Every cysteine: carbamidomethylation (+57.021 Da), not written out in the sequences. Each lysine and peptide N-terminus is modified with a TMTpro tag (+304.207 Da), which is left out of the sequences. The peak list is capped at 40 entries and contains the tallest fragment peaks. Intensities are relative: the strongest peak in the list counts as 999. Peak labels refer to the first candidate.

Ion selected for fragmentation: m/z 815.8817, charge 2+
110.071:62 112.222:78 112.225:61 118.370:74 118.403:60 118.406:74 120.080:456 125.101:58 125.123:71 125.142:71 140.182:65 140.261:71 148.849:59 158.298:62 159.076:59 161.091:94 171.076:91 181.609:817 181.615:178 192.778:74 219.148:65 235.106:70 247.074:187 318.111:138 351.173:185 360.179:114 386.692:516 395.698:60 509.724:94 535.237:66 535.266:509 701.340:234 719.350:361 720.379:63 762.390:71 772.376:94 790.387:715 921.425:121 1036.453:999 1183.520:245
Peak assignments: y2 at 161.09, b2 at 535.27, b4 at 719.35, b5 at 790.39, b6 at 921.43, b7 at 1036.45, b8 at 1183.52, b4-H2O at 701.34, b5-H2O at 772.38, a5 at 762.39, int. SA at 159.08, int. MD at 247.07, int. AMD at 318.11, immonium F at 120.08
ID: DDPSAMDFVTSAA
ID confidence: 0.99
Could also be: none close
Elemental formula: C63[13C]7H108N14[15N]2O26S | Monoisotopic mass: 1629.7517 Da | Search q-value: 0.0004 | Organism: Homo sapiens | Measured neutral mass: 1629.749 Da

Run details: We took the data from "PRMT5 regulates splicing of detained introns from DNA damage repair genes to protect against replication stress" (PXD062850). Species of origin: Homo sapiens. Sample conditions: material: Merkel cell carcinoma cells. Proteolysis was carried out with trypsin. Instrument: Orbitrap Eclipse (fragmentation by HCD).